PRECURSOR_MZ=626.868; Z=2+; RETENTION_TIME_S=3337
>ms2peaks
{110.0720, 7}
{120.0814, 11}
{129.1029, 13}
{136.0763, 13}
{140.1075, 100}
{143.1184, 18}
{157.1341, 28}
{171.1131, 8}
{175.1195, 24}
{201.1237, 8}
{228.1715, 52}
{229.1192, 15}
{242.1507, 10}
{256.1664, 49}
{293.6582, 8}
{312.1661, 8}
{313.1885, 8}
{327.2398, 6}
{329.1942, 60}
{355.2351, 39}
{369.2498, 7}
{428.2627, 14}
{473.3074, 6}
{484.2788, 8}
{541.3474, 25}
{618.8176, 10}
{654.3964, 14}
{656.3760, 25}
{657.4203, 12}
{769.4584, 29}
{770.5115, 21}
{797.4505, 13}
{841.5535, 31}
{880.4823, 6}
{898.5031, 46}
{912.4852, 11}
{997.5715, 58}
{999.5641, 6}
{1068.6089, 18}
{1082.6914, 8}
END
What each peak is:
143.1184,int(AV-CO)
157.1341,a1
171.1131,int(AV)
175.1195,y1
201.1237,int(VE-CO)
228.1715,a2
229.1192,int(VE)
256.1664,b2
312.1661,y3-NH3
327.2398,a3
329.1942,y3
355.2351,b3
428.2627,y4
484.2788,b4
541.3474,y5
656.3760,y6
769.4584,y7
898.5031,y8
997.5715,y9
1068.6089,y10
Plausible peptides:
1. K[+56.0262]AVELDLVPGR	90%
Mods: propionylation on K1
Chemical formula: C56H97N15O17
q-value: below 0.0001
From protein: Transcription initiation factor IIB (GTF2B, Q00403)
Location: 238-248
Protein's organism: Homo sapiens
Neutral mass: 1251.721 Da

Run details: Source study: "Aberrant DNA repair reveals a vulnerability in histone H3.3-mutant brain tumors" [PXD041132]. Organism(s): Homo sapiens. Sample conditions: strain: U2OS; material: cells (histone gel bands from total extract). Peptides were generated by digestion with trypsin. Fragment spectra were generated by HCD and measured on Q Exactive HF.